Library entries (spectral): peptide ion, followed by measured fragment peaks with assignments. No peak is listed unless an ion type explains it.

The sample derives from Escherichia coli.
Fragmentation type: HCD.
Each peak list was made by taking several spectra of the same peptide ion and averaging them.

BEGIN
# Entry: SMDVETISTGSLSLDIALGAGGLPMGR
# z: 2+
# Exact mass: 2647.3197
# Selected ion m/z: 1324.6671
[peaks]
232.1400 169 (y2)
300.1551 169 (int(DIA))
334.1064 378 (b3)
433.1738 211 (b4)
460.2335 999 (y4)
645.2516 372 (b6-H2O)
663.2644 246 (b6)
687.3614 436 (y7)
758.3436 334 (b7-H2O)
815.4218 717 (y9)
928.5035 400 (y10)
999.5401 524 (y11)
1112.6180 381 (y12)
1227.6470 413 (y13)
1340.7279 272 (y14)
1427.7642 648 (y15)
1684.8967 513 (y18)
1785.9448 349 (y19)
1872.9922 864 (y20)
END
Probability correct: 0.99

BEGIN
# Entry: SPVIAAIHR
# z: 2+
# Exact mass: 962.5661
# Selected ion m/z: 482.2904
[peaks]
110.0716 318 (H immonium)
157.0972 437 (a2)
158.0928 49 (y1-NH3)
175.1194 371 (y1)
185.0923 478 (b2)
266.1508 93 (b3-H2O)
284.1608 582 (b3)
310.2132 44 (int(PVI))
312.1808 73 (y2)
369.2510 88 (a4)
397.2445 111 (b4)
425.2612 120 (y3)
438.7753 160 (y8++)
468.2815 55 (b5)
496.2997 344 (y4)
550.3114 42 (y5-NH3)
567.3363 999 (y5)
680.4206 920 (y6)
779.4898 428 (y7)
END
Probability correct: 0.99

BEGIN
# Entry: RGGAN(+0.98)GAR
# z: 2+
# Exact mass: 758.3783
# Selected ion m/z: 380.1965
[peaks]
112.0870 267 (R-NH3 immonium)
129.0661 89 (int(GA))
157.1084 137 (y1-H2O)
158.0924 472 (y1-NH3)
175.1191 918 (y1)
187.0715 59 (int(AN(+0.98)))
197.1037 85 (b2-NH3)
220.1086 71 (b5-H2O++)
229.1295 119 (y2-NH3)
246.1569 56 (y2)
271.1499 55 (b3)
286.1511 124 (y3-NH3)
303.1776 999 (y3)
314.1938 93 (a4)
325.1621 70 (b4-NH3)
342.1893 156 (b4)
371.1913 56 (precursor-H2O++)
371.6833 440 (precursor-NH3++)
372.1901 171 (precursor-NH3++ 13C)
400.1936 53 (y4-H2O)
401.1778 88 (y4-NH3)
418.2047 162 (y4)
440.1888 306 (b5-NH3)
457.2154 727 (b5)
486.2433 97 (a6)
489.2413 48 (y5)
497.2100 137 (b6-NH3)
514.2369 403 (b6)
546.2592 94 (y6)
547.2533 49 (y6 13C)
557.2815 305 (a7)
585.2743 162 (b7)
603.2852 465 (y7)
END
Probability correct: 0.99

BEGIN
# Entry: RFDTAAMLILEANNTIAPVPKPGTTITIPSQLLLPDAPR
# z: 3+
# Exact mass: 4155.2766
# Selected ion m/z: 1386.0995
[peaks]
175.1199 131 (y1)
243.1343 36 (int(LE))
255.1445 35 (y2-NH3)
272.1719 95 (y2)
343.2093 999 (y3)
419.2038 414 (b3)
453.7288 78 (b8++)
510.2714 117 (b9++)
520.2556 37 (b4)
555.2887 500 (y5)
631.3351 43 (b11++)
662.3243 108 (b6)
668.3686 110 (y6)
780.8845 70 (b14++)
793.3652 178 (b7)
822.4150 194 (b15-H2O++)
822.9148 219 (b15-NH3++)
831.4188 326 (b15++)
879.4542 40 (b16-NH3++)
894.5361 60 (y8)
906.4531 293 (b8)
945.5352 213 (y18++)
1019.5350 416 (b9)
1058.1139 590 (y20++)
1132.6168 295 (b10)
1156.1754 350 (y22++)
1191.6829 141 (y23++)
1206.6841 980 (y11)
1261.6654 288 (b11)
1319.7625 118 (y12)
1332.6849 119 (b12)
1355.7592 41 (y26++)
1380.4180 264 (precursor-NH3+++)
1410.7451 38 (b27-NH3++)
1420.8090 263 (y13)
1446.7384 110 (b13)
1475.7902 95 (b28++)
1634.9486 35 (y15)
1661.8217 67 (b15)
1774.9041 124 (b16)
1845.9513 219 (b17)
1890.0714 330 (y18)
2014.0516 42 (a19)
2015.0800 35 (a19 13C)
2042.0731 132 (b19)
2043.0555 193 (b19 13C)
2115.1858 70 (y20)
END
Probability correct: 0.99